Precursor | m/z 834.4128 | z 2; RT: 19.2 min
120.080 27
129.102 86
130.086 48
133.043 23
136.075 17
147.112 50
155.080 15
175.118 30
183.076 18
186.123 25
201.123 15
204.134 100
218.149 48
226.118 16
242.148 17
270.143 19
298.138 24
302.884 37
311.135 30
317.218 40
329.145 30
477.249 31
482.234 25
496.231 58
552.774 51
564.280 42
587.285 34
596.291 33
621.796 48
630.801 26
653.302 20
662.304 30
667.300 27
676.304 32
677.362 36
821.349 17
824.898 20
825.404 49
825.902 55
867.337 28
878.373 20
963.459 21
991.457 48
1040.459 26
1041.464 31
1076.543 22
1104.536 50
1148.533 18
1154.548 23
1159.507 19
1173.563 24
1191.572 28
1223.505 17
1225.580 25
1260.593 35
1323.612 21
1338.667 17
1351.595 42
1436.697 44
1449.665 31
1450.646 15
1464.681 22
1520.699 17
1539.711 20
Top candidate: (-17.03)-QASHREEGILSC(+57.02)IGK
Estimated probability: 0.99
Next best: nothing close
Chemical formula: C69H114N22O24S; Mass error: +0.8 ppm; Backbone bonds with an ion: 9 of 14; Protein match: Titin (Ttn, A2ASS6); Protein positions: 34887-34901; Taxon: Mus musculus; Residues the ladder does not order: Q1-A2, S3-E7
What each peak is:
120.080 27 n/a
129.102 86 y1-H2O
130.086 48 y1-NH3
133.043 23 immonium C(cam)
136.075 17 n/a
147.112 50 y1
155.080 15 a2
175.118 30 n/a
183.076 18 b2
186.123 25 y2-H2O
201.123 15 internal LS
204.134 100 y2
218.149 48 n/a
226.118 16 n/a
242.148 17 n/a
270.143 19 n/a
298.138 24 n/a
302.884 37 n/a
311.135 30 n/a
317.218 40 y3
329.145 30 n/a
477.249 31 y4
482.234 25 n/a
496.231 58 b9²⁺
552.774 51 b10²⁺
564.280 42 y5
587.285 34 b11-H2O²⁺
596.291 33 b11²⁺
621.796 48 n/a
630.801 26 n/a
653.302 20 n/a
662.304 30 n/a
667.300 27 b12-H2O²⁺
676.304 32 b12²⁺
677.362 36 y6
821.349 17 b7
824.898 20 n/a
825.404 49 precursor-H2O²⁺
825.902 55 precursor-NH3²⁺
867.337 28 n/a
878.373 20 b8
963.459 21 a9
991.457 48 b9
1040.459 26 n/a
1041.464 31 n/a
1076.543 22 a10
1104.536 50 b10
1148.533 18 n/a
1154.548 23 n/a
1159.507 19 n/a
1173.563 24 b11-H2O
1191.572 28 b11
1223.505 17 n/a
1225.580 25 n/a
1260.593 35 n/a
1323.612 21 a12
1338.667 17 n/a
1351.595 42 b12
1436.697 44 a13
1449.665 31 n/a
1450.646 15 n/a
1464.681 22 b13
1520.699 17 n/a
1539.711 20 n/a

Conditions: The sample originates from Mus musculus. Sample conditions: genotype: wild type; treatment: anti-MCCA antibody pull-down. Digestion was done with trypsin. Recorded with HCD fragmentation (instrument: Q Exactive).